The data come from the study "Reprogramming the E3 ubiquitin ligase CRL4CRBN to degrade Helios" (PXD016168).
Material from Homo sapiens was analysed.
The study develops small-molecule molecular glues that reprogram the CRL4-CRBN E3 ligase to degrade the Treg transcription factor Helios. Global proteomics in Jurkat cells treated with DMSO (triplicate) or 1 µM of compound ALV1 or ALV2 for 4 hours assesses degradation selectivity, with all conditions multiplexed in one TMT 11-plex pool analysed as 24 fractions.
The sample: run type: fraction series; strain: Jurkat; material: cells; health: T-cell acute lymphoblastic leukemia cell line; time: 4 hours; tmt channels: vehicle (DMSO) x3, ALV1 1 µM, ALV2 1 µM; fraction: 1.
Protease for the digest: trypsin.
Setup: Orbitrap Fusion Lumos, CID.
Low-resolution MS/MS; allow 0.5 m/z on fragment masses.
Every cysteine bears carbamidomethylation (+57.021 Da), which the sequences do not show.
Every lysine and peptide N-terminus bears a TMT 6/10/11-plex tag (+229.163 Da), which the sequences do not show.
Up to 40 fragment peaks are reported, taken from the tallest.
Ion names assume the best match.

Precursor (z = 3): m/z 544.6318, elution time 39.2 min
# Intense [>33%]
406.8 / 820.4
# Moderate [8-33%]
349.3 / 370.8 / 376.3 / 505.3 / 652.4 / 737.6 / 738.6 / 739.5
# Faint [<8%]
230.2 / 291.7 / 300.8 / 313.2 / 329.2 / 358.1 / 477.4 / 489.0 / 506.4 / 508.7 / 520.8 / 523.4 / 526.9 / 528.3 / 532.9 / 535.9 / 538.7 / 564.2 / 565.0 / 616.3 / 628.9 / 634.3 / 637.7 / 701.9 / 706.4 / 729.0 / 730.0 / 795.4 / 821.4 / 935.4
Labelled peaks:
- b3 2+, 291.7
- b1, 329.2
- b4 2+, 349.3
- y1, 376.3
- b5 2+, 406.8
- y2, 505.3
- y2 13C, 506.4
- y3-H2O, 616.3
- b8 2+, 628.9
- y3, 634.3
- y8 2+, 652.4
- b5-NH3, 795.4
- y4, 820.4
- y4 13C, 821.4
- y5, 935.4
Sequence: VPRDDWEEK - 99%
Modifications: only the fixed ones
Calculated mass: 1630.8721 Da
Mass error: +0.9 ppm
Bond coverage: 7 of 8
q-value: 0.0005
Protein's organism: Homo sapiens
Stretches of unproven order: P2-R3